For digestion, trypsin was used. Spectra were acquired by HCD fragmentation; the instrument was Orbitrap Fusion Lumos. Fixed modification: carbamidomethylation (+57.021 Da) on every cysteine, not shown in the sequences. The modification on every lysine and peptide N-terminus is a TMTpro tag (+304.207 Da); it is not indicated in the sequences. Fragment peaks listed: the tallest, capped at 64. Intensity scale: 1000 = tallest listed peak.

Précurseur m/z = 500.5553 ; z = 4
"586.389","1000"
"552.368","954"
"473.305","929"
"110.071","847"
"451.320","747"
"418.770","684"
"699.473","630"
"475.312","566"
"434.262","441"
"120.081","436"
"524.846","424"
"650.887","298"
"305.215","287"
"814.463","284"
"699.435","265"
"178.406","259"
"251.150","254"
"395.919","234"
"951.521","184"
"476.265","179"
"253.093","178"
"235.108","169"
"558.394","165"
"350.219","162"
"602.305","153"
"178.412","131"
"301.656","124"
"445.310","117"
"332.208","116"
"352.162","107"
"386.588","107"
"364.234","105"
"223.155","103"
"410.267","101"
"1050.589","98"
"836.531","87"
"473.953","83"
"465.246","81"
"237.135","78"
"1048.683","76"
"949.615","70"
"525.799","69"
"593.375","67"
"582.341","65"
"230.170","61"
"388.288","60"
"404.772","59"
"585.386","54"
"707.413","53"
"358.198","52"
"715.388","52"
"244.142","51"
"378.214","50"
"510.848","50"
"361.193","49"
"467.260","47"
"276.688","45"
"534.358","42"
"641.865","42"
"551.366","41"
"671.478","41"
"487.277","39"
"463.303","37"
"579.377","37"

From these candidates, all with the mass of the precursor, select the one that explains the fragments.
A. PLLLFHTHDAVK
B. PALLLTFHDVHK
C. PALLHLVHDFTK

Best fit: C
The number of matched b and y ions is 1 for A, 5 for B and 25 for C.

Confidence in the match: 0.99
Peak identities: 451.320 (y1); 552.368 (y2); 276.688 (y2++); 699.435 (y3); 350.219 (y3++); 814.463 (y4); 951.521 (y5); 476.265 (y5++); 1050.589 (y6); 525.799 (y6++); 582.341 (y7++); 707.413 (y9++); 473.305 (b2); 586.389 (b3); 699.473 (b4); 836.531 (b5); 418.770 (b5++); 949.615 (b6); 475.312 (b6++); 1048.683 (b7); 524.846 (b7++); 593.375 (b8++); 395.919 (b8+++); 650.887 (b9++); 434.262 (b9+++); 534.358 (y2-H2O); 467.260 (y5-H2O++); 641.865 (y8-H2O++); 445.310 (a2); 558.394 (a3); 671.478 (a4); 223.155 (LH-CO internal); 237.135 (VH internal); 251.150 (LH internal); 253.093 (HD internal); 352.162 (VHD internal); 364.234 (LLH internal); 463.303 (LHLV internal); 465.246 (LVHD internal); 487.277 (HLVH internal); 110.071 (imm H); 120.081 (imm F); 305.215 (intact tag)